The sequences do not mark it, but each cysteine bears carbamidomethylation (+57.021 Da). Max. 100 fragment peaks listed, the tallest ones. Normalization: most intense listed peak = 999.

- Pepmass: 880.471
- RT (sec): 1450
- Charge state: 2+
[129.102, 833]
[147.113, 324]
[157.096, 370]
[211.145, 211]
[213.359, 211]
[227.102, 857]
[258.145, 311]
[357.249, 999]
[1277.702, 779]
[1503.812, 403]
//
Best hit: GVTPEPGAHTTVAGQPLK (confidence 60%); else anything else (confidence 40%)
Explained peaks: a2 129.102 | y1 147.113 | b2 157.096 | internal-PL 211.145 | internal-PE 227.102 | b3 258.145 | y3 357.249

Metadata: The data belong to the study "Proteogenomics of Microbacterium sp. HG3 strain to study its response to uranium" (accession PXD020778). Material from Microbacterium sp. was analysed. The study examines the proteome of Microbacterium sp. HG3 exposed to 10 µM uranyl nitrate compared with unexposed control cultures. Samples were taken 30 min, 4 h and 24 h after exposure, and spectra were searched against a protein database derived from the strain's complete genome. Recorded for this sample: strain: HG3. Peptides were produced with trypsin as the protease. MS instrument: Q Exactive HF.